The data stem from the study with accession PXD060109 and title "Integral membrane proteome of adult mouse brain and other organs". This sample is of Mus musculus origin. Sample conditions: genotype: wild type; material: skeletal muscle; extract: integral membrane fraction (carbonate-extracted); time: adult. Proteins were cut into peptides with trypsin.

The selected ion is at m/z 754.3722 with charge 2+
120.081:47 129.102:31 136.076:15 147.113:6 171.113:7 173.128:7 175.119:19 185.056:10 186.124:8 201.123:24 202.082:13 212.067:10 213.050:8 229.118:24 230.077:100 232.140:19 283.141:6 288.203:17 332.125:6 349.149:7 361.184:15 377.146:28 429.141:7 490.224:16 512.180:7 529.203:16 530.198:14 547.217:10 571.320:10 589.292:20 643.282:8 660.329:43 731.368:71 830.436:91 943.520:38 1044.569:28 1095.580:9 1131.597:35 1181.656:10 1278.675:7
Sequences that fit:
1. DNFSTIVAAVEEGR 99%
Molecular formula: C64H102N18O24
Calculated mass: 1506.7314 Da
Precursor error: -1.1 ppm
Share of listed intensity explained: 78%
Precursor neutral mass: 1506.730 Da
Cleavage: one end was not made by the enzyme
Annotated peaks:
120.081 47 imm F
129.102 31 none
136.076 15 none
147.113 6 none
171.113 7 int(VA)
173.128 7 none
175.119 19 y1
185.056 10 none
186.124 8 none
201.123 24 int(VE-CO)
202.082 13 a2
212.067 10 b2-H2O
213.050 8 b2-NH3
229.118 24 int(VE)
230.077 100 b2
232.140 19 y2
283.141 6 none
288.203 17 none
332.125 6 none
349.149 7 a3
361.184 15 y3
377.146 28 b3
429.141 7 none
490.224 16 y4
512.180 7 none
529.203 16 none
530.198 14 none
547.217 10 b5-H2O
571.320 10 none
589.292 20 y5
643.282 8 none
660.329 43 y6
731.368 71 y7
830.436 91 y8
943.520 38 y9
1044.569 28 y10
1095.580 9 none
1131.597 35 y11
1181.656 10 none
1278.675 7 y12